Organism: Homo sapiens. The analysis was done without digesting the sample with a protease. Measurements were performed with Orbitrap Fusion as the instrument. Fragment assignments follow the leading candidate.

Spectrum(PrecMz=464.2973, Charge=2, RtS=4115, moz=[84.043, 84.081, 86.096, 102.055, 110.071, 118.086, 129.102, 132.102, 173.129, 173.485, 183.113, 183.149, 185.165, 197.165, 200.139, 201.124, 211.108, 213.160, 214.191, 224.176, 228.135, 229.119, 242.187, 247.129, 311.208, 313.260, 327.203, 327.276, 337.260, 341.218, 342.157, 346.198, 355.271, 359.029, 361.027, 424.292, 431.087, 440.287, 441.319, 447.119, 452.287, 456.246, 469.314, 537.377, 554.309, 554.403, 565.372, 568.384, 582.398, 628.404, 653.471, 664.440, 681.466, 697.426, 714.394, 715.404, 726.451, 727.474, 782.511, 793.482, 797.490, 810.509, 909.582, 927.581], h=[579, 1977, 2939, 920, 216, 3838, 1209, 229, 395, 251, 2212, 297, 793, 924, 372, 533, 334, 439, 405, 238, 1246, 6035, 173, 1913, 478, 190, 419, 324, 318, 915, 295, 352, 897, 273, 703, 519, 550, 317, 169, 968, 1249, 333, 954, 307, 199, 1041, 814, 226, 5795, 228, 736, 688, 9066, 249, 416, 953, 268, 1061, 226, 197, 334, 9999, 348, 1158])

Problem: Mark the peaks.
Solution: 118.086 y1, 247.129 y2, 346.198 y3, 242.187 b2, 355.271 b3, 469.314 b4, 582.398 b5, 681.466 b6, 810.509 b7, 229.119 y2-H2O, 224.176 b2-H2O, 337.260 b3-H2O, 452.287 b4-NH3, 565.372 b5-NH3, 664.440 b6-NH3, 793.482 b7-NH3, 214.191 a2, 327.276 a3, 441.319 a4, 554.403 a5, 653.471 a6, 782.511 a7, 185.165 int(IV-CO), 200.139 int(IN-CO), 213.160 int(IV), 228.135 int(IN), 327.203 int(NIV), 341.218 int(IIN), 440.287 int(INIV), 456.246 int(NIVE), 84.043 imm E-H2O, 84.081 imm K-NH3, 86.096 imm L/I, 102.055 imm E

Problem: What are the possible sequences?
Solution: KIINIVEV
Confidence: almost certain, 99%

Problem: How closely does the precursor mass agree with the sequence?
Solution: From the calculated m/z, 464.2973, an error of 0.0 ppm follows.